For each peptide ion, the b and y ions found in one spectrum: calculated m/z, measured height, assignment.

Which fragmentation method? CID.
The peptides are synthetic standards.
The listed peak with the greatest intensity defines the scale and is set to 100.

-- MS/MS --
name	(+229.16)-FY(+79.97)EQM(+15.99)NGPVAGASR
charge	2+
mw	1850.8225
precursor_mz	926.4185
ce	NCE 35
333.188 ... 2 y3
377.239 ... 3 b1
390.210 ... 9 y4
461.247 ... 15 y5
560.315 ... 1 y6
620.268 ... 5 b2
657.368 ... 27 y7
714.389 ... 19 y8
749.311 ... 16 b3
828.432 ... 12 y9
877.369 ... 100 b4
975.468 ... 4 y10
1024.405 ... 7 b5
1103.526 ... 8 y11
1138.448 ... 12 b6
1195.469 ... 7 b7
1232.569 ... 4 y12
1391.590 ... 10 b9
1462.628 ... 8 b10
1475.599 ... 4 y13
1519.649 ... 2 b11
1590.686 ... 2 b12
1677.718 ... 2 b13

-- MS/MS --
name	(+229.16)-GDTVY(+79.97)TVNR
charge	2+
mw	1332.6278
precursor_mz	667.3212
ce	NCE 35
245.143 ... 2 y4++
287.192 ... 11 b1
289.162 ... 26 y2
388.230 ... 9 y3
402.219 ... 96 b2
416.192 ... 3 y6++
466.716 ... 2 y7++
489.278 ... 15 y4
503.266 ... 20 b3
524.229 ... 4 y8++
602.335 ... 27 b4
732.308 ... 16 y5
831.376 ... 15 y6
845.364 ... 20 b5
932.424 ... 100 y7
946.412 ... 14 b6
1045.480 ... 29 b7
1047.451 ... 11 y8
1159.523 ... 47 b8

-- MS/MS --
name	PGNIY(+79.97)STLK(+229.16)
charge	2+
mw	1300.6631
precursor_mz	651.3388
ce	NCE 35
269.124 ... 25 b3
376.276 ... 72 y1
382.208 ... 13 b4
489.360 ... 35 y2
517.280 ... 7 y6++
574.302 ... 9 y7++
590.407 ... 29 y3
602.812 ... 21 y8++
625.238 ... 37 b5
677.440 ... 62 y4
712.270 ... 6 b6
813.318 ... 4 b7
920.469 ... 100 y5
926.402 ... 10 b8
1033.553 ... 28 y6
1147.596 ... 5 y7
1204.618 ... 2 y8

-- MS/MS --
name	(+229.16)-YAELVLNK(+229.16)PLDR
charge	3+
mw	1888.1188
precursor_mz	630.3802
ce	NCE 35
393.234 ... 8 b1
429.274 ... 3 y5++
464.271 ... 6 b2
486.295 ... 3 y6++
500.283 ... 21 y4
542.837 ... 10 y7++
592.372 ... 7 y8++
593.313 ... 24 b3
648.914 ... 24 y9++
695.429 ... 47 b8++
706.397 ... 19 b4
713.435 ... 6 y10++
748.954 ... 13 y11++
800.497 ... 6 b10++
805.466 ... 17 b5
857.541 ... 100 y5
918.550 ... 6 b6
971.584 ... 5 y6
1032.593 ... 3 b7
1084.668 ... 7 y7
1183.736 ... 1 y8

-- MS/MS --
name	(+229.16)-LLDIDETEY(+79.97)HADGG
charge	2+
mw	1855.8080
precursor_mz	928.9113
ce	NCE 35
319.125 ... 1 y4
343.254 ... 18 b1
414.632 ... 10 y7++
456.184 ... 16 y5
465.155 ... 4 y8++
571.365 ... 59 b3
587.190 ... 23 y10++
684.449 ... 22 b4
699.213 ... 42 y6
757.788 ... 9 y13++
769.852 ... 56 b10++
799.476 ... 71 b5
805.371 ... 70 b11++
828.256 ... 20 y7
862.885 ... 100 b12++
891.395 ... 67 b13++
928.519 ... 1 b6
1029.567 ... 19 b7
1058.346 ... 3 y9
1158.609 ... 28 b8
1173.373 ... 10 y10
1286.457 ... 17 y11
1401.484 ... 26 y12
1514.568 ... 7 y13
1609.735 ... 4 b11

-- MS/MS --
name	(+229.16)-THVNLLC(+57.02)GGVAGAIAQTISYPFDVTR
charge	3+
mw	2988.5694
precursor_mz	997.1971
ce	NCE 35
375.235 ... 2 y3
468.277 ... 1 b2
490.262 ... 3 y4
492.743 ... 1 y8++
534.297 ... 1 b7++
562.808 ... 1 b8++
567.345 ... 2 b3
591.319 ... 7 b9++
637.330 ... 2 y5
640.853 ... 6 b10++
676.371 ... 9 b11++
699.357 ... 1 y12++
704.882 ... 10 b12++
734.383 ... 100 y6
740.401 ... 34 b13++
755.899 ... 2 y13++
791.417 ... 3 y14++
794.472 ... 3 b5
796.943 ... 21 b14++
819.928 ... 2 y15++
832.461 ... 34 b15++
855.446 ... 2 y16++
896.490 ... 23 b16++
897.446 ... 70 y7
904.981 ... 4 y17++
907.556 ... 9 b6
933.491 ... 5 y18++
947.014 ... 34 b17++
962.002 ... 5 y19++
984.479 ... 34 y8
1003.556 ... 7 b18++
1042.017 ... 2 y20++
1047.072 ... 46 b19++
1067.587 ... 4 b7
1097.563 ... 17 y9
1098.560 ... 10 y21++
1124.608 ... 2 b8
1128.604 ... 100 b20++
1155.102 ... 2 y22++
1177.130 ... 2 b21++
1181.630 ... 4 b9
1198.610 ... 12 y10
1250.665 ... 7 b22++
1261.657 ... 2 y24++
1280.698 ... 5 b10
1308.178 ... 13 b23++
1326.669 ... 10 y11
1330.187 ... 4 y25++
1351.735 ... 5 b11
1357.712 ... 15 b24++
1397.706 ... 11 y12
1408.236 ... 9 b25++
1408.757 ... 9 b12
1479.794 ... 4 b13
1510.790 ... 3 y13
1592.878 ... 2 b14
1638.849 ... 3 y15
1663.915 ... 1 b15
1709.886 ... 1 y16

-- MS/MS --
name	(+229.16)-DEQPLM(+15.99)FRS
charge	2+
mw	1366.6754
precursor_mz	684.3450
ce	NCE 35
345.197 ... 67 b1
474.240 ... 67 b2
602.298 ... 100 b3
631.824 ... 67 b8++
812.435 ... 33 b5
894.450 ... 33 y7
959.471 ... 67 b6
1023.493 ... 33 y8

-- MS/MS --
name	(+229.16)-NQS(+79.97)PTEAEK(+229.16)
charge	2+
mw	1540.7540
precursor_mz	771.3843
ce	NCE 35
344.213 ... 5 b1
376.276 ... 20 y1
472.272 ... 13 b2
505.318 ... 8 y2
535.752 ... 2 y7++
576.355 ... 24 y3
599.781 ... 8 y8++
639.270 ... 4 b3
705.398 ... 19 y4
736.323 ... 12 b4
806.446 ... 3 y5
903.498 ... 100 y6
966.413 ... 2 b6
1037.450 ... 2 b7
1070.497 ... 5 y7
1166.493 ... 7 b8

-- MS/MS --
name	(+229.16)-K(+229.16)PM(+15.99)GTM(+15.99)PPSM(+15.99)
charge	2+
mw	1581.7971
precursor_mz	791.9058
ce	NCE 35
350.138 ... 6 y3
447.191 ... 100 y4
495.296 ... 3 b5++
568.814 ... 25 b6++
587.428 ... 68 b1
594.226 ... 7 y5
617.340 ... 8 b7++
665.867 ... 1 b8++
684.481 ... 1 b2
709.383 ... 40 b9++
752.295 ... 8 y7
831.516 ... 5 b3
888.538 ... 2 b4
989.585 ... 13 b5
996.383 ... 27 y9
1136.621 ... 100 b6

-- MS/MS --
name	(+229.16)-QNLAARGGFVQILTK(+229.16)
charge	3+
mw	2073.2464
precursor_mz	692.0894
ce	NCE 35
358.229 ... 17 b1
376.276 ... 42 y1
416.279 ... 3 y5++
442.269 ... 20 b6++
470.780 ... 5 b7++
472.272 ... 15 b2
477.323 ... 78 y2
499.291 ... 4 b8++
572.825 ... 16 b9++
585.356 ... 17 b3
590.407 ... 95 y3
596.369 ... 3 y9++
622.359 ... 45 b10++
656.393 ... 27 b4
674.419 ... 13 y10++
703.492 ... 36 y4
709.938 ... 9 y11++
727.430 ... 20 b5
742.930 ... 94 b12++
745.456 ... 32 y12++
799.472 ... 73 b13++
801.998 ... 26 y13++
831.550 ... 25 y5
849.996 ... 42 b14++
859.020 ... 100 y14++
883.531 ... 3 b6
930.619 ... 9 y6
940.553 ... 3 b7
997.574 ... 2 b8
1077.687 ... 2 y7
1134.708 ... 2 y8
1144.642 ... 5 b9
1191.730 ... 12 y9
1243.711 ... 8 b10
1371.769 ... 6 b11
1484.854 ... 4 b12
1597.938 ... 4 b13
1698.985 ... 1 b14

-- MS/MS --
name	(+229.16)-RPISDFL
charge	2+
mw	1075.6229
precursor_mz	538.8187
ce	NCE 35
279.170 ... 1 y2
342.224 ... 1 b4++
386.271 ... 2 b1
399.737 ... 100 b5++
473.271 ... 8 b6++
483.324 ... 3 b2
691.366 ... 1 y6
798.467 ... 1 b5